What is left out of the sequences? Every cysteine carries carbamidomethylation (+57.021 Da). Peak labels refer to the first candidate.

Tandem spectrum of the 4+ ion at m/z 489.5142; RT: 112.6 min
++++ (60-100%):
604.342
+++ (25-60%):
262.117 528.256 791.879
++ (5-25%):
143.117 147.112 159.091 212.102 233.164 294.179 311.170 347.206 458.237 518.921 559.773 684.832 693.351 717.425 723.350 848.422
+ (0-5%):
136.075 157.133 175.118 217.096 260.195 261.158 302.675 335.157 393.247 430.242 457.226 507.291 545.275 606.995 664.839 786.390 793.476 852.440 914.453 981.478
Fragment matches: 147.11 -> y1; 260.20 -> y2; 457.23 -> b3; 335.16 -> b5²⁺; 684.83 -> b11²⁺; 791.88 -> b13²⁺; 528.26 -> b13³⁺; 848.42 -> b14²⁺; 136.08 -> immonium Y
Potential peptides: {"HYRPDLTREEAVDLLK": "fairly high, 90%"}
Mass error: +0.2 ppm
Stretches of unproven order: H1-R3, P4-D5, L6-A11, V12-D13

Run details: The sample material stems from Sparus aurata. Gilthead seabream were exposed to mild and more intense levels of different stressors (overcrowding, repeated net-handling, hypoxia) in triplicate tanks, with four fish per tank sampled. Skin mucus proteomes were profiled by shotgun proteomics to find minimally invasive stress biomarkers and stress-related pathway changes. Experimental condition: material: skin mucus; treatment: hypoxia. Proteins were digested with trypsin. Analysis was carried out on Q Exactive.